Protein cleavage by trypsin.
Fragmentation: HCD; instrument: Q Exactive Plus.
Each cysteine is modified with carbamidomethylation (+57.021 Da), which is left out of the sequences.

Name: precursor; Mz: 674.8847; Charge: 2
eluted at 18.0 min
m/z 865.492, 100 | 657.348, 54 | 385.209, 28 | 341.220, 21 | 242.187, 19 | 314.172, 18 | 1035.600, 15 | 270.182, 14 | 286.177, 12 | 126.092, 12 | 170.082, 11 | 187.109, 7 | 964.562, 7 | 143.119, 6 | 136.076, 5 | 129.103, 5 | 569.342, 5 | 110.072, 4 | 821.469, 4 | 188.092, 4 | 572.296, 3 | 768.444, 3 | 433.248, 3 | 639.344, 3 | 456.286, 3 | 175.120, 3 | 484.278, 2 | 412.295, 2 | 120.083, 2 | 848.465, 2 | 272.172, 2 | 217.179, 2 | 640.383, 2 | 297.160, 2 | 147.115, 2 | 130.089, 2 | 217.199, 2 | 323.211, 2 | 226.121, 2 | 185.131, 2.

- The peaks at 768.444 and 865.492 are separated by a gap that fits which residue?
  The spacing comes out at 97.048. That corresponds to proline (P), residue mass 97.053.

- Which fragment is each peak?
  175.120 y1 +R, 272.172 y2 +P, 569.342 y5 +PVT, 640.383 y6 +A, 768.444 y8 +GA, 865.492 y9 +P, 433.248 y9 2+, 964.562 y10 +V, 1035.600 y11 +A, 314.172 b2 +K[Malonyl]V, 385.209 b3 +A, 484.278 b4 +V, 848.465 y9-NH3, 187.109 a1, 286.177 a2, 456.286 a4, 226.121 internal-PGA, 270.182 internal-VAV, 297.160 internal-PGAA

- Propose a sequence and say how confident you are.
  K[Malonyl]VAVPGAAPVTPR
P(correct): 99%

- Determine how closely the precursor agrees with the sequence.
  m/z calculated: 674.8828. Resulting error: +2.8 ppm.

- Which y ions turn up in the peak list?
  y1, y2, y5, y6, y8, y9, y10 and y11.

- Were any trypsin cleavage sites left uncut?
  The peptide contains none.

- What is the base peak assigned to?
  mz=865.492; ion=y9; description=the last 9 residues (PGAAPVTPR), charge 1+